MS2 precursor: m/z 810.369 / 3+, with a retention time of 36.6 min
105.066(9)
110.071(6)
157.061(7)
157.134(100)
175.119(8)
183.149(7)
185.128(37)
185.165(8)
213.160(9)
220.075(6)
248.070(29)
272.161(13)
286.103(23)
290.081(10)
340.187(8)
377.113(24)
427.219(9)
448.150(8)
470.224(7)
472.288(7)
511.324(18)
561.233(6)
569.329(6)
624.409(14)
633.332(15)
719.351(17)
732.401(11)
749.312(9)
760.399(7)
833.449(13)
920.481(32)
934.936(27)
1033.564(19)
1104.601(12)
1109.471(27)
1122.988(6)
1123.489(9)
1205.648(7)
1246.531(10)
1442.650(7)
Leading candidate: AISC[Carbamidomethyl]EPLESPVHGSMDC[Carbamidomethyl]SPSLR - 90%
PTMs: carbamidomethylation on C4 and carbamidomethylation on C17 | Source protein: P-selectin (SELP, P16109) | Protein positions: 383-404 | Residues the ladder does not order: A1-I2, C4-E5, P6-S9, P10-V11, G13-D16, C17-S18, P19-L21
Explained peaks:
y1 +R: 175.119
y4 +PSL: 472.288
y6 +C[Carbamidomethyl]S: 719.351
y10: 1109.471
y11 +H: 1246.531
y13 +PV: 1442.650
y17(2+): 934.936
y20(2+) +SC[Carbamidomethyl]E: 1122.988
b2 +AI: 185.128
b3 +S: 272.161
b5 +C[Carbamidomethyl]E: 561.233
a2: 157.134
SC[Carbamidomethyl]-28 internal: 220.075
SC[Carbamidomethyl] internal: 248.070
C[Carbamidomethyl]E internal: 290.081
EPL internal: 340.187
SC[Carbamidomethyl]E internal: 377.113
PLES internal: 427.219
Imm-H: 110.071
y20(2+) 13C: 1123.489

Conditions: This one is from Homo sapiens. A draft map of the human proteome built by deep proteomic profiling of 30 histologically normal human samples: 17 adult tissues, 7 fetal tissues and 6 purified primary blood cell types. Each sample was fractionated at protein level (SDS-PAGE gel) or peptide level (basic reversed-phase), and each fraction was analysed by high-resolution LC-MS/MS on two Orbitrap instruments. Conditions of this sample: clinical group: histologically normal; time: adult; material: platelets; extract: basic reversed-phase peptide fractionation; method: basic reversed-phase fractionation, LTQ Orbitrap Velos; fraction: 01. MS/MS fragmentation: HCD.